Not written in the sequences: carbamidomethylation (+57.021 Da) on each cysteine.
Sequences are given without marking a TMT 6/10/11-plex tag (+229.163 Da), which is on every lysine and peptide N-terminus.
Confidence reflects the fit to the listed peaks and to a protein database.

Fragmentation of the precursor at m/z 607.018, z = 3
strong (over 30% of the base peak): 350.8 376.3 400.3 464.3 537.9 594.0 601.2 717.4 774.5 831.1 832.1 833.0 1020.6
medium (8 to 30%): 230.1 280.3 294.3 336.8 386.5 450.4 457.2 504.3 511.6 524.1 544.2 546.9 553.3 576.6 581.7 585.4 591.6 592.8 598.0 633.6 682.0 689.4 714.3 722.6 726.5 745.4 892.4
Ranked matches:
- KIVQFCQANPR (0.99)
Chemical formula: C75[13C]8H137N21[15N]2O20S
Intensity explained: 46%
Backbone bonds with an ion: 9 of 10
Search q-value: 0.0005
From protein: Coatomer subunit alpha (CopA) (PAPYR_4014, A0ABQ8UL54)
Protein's organism: Paratrimastix pyriformis
Order taken from the database: P10-R11
Explained peaks: 386.5: y3, 457.2: y4, 585.4: y5, 745.4: y6, 892.4: y7, 1020.6: y8, 294.3: b1²⁺, 350.8: b2²⁺, 400.3: b3²⁺, 464.3: b4²⁺, 537.9: b5²⁺, 682.0: b7²⁺, 717.4: b8²⁺, 774.5: b9²⁺, 601.2: parent-H2O³⁺

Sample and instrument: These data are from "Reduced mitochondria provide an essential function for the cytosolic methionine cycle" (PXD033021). Species sampled: Paratrimastix pyriformis. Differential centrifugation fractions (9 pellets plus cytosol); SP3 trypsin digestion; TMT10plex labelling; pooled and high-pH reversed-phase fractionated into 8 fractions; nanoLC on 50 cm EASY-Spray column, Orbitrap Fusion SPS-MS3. Recorded for this sample: material: cells; tmt channels: differential centrifugation subcellular fractions (LOPIT). Digested with trypsin. Instrument used: Orbitrap Fusion. Fragmentation used: CID. MS2 resolution: low (0.5 m/z tolerance).